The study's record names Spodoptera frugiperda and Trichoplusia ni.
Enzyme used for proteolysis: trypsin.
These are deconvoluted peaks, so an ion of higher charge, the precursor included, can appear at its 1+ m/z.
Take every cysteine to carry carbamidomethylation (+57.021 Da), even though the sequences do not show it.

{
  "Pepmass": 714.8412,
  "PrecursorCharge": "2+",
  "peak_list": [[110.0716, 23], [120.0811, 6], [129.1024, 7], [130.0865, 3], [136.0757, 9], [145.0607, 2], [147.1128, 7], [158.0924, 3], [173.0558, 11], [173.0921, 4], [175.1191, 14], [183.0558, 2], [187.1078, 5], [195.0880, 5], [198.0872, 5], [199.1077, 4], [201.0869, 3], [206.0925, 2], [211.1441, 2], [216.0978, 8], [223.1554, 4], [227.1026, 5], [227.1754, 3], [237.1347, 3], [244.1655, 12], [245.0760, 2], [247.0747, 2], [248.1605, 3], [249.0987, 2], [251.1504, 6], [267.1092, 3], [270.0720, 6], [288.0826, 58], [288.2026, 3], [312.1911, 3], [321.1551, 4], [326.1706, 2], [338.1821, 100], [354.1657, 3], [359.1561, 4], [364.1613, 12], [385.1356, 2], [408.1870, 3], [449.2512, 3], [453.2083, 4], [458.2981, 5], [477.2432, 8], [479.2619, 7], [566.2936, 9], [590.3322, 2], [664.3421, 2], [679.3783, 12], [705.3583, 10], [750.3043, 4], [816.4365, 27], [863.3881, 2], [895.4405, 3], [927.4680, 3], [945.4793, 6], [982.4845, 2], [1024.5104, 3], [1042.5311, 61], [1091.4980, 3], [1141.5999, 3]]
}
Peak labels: y1+ at 175.12; y2+ at 338.18; y3+ at 453.21; y4+ at 566.29; y5+ at 679.38; y6+ at 816.44; y7+ at 945.48; y8+ at 1042.53; y9+ at 1141.60; b2+ at 173.06; b3+ at 288.08; b7+ at 750.30; b8+ at 863.39; b10+ at 1091.50; y1-NH3+ at 158.09; y2-NH3+ at 321.16; y7-H2O+ at 927.47; b3-H2O+ at 270.07; a2+ at 145.06; int(PE-CO) at 199.11; int(HI-CO) at 223.16; int(PE) at 227.10; int(II) at 227.18; int(EH-H2O) at 249.10; int(HI) at 251.15; int(EH) at 267.11; int(VPE) at 326.17; int(PEH) at 364.16; int(PEHI) at 477.24; int(HIID) at 479.26; int(PEHII) at 590.33; int(PEHIID) at 705.36; Imm-H at 110.07; Imm-Y at 136.08
Ranked matches:
- DGDVPEHIIDYR	99%
Theoretical neutral mass: 1427.6681 Da | Backbone bonds with an ion: 10 of 11 | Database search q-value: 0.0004 | Residues the ladder does not order: D1-G2